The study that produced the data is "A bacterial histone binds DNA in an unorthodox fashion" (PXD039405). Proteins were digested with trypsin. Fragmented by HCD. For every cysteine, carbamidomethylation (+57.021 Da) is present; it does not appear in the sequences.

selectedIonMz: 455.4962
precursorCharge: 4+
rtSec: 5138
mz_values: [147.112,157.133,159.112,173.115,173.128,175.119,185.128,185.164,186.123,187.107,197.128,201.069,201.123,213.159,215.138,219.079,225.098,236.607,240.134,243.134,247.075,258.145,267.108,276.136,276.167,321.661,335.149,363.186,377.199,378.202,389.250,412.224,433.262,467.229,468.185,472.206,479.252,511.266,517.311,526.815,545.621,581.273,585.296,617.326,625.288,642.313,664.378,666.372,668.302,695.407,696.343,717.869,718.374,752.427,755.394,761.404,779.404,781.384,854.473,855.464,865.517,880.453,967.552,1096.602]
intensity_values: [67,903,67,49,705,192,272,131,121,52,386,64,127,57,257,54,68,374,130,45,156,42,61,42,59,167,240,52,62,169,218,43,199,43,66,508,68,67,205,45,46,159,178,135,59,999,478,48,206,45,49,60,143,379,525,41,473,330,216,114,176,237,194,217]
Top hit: ALSLNSHELVLGIHCR, probability 0.99
Modified residues: only the fixed ones; Monoisotopic mass: 1817.9570 Da; Mass error: -0.7 ppm; Share of listed intensity explained: 57%; Backbone bonds with an ion: 12 of 15; Order taken from the database: A1-L2, S3-L4, N5-S6
Peaks accounted for:
y1	175.119
y2	335.149
y3	472.206
y3^2+	236.607
y4	585.296
y5	642.313
y5^2+	321.661
y6	755.394
y6^2+	378.202
y7	854.473
y8	967.552
y9	1096.602
y10^2+	617.326
y12^2+	717.869
y14^3+	545.621
b2	185.128
y5-17	625.288
a2	157.133
internal LS-28	173.128
internal LV-28	185.164
internal LS	201.123
internal LV	213.159
internal EL-28	215.138
internal SH	225.098
internal EL	243.134
internal HE	267.108
internal NSHE	468.185